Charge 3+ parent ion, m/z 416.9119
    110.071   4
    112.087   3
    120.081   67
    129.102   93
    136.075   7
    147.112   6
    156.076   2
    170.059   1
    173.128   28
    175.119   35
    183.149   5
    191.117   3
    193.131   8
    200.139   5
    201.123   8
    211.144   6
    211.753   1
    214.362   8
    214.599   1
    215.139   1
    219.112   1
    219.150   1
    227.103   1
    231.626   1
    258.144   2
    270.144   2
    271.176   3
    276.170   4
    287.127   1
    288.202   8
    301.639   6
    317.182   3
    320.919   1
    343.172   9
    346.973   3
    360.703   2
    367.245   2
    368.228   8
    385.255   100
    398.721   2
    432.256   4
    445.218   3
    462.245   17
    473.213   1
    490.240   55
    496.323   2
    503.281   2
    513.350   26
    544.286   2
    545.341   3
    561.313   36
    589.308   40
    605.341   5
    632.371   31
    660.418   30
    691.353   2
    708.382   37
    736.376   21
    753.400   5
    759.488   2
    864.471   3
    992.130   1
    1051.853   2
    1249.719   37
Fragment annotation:
175.119: y1+ +R
288.202: y2+ +L
385.255: y3+ +P
193.131: y3++
513.350: y4+ +K
660.418: y5+ +F
759.488: y6+ +V
343.172: b3+ +REG
490.240: b4+ +F
589.308: b5+ +V
736.376: b6+ +F
864.471: b7+ +K
271.176: y2-NH3+
367.245: y3-H2O+
368.228: y3-NH3+
496.323: y4-NH3+
473.213: b4-NH3+
462.245: a4+
561.313: a5+
708.382: a6+
183.149: int(PL-CO)
211.144: int(PL)
276.170: int(FK)
112.087: immonium R-NH3
120.081: immonium F
Candidates, best first:
- REGFVFKPLR [99%]
Mods: none; Elemental formula: C59H93N17O13; Precursor mass error: -0.0 ppm; Precursor neutral mass: 1247.714 Da; Order not fixed by the main ion series: R1-G3

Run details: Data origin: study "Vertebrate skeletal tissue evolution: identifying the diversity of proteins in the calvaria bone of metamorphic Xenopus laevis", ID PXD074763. Biological source: Xenopus laevis. Experimental condition: material: calvaria bone (frontoparietal); time: stage NF60 (metamorphic tadpole). The proteins had been digested by trypsin. Instrument of acquisition: Q Exactive HF-X. The peak lists were processed by MaxQuant, which moves fragments of known charge to their 1+ m/z.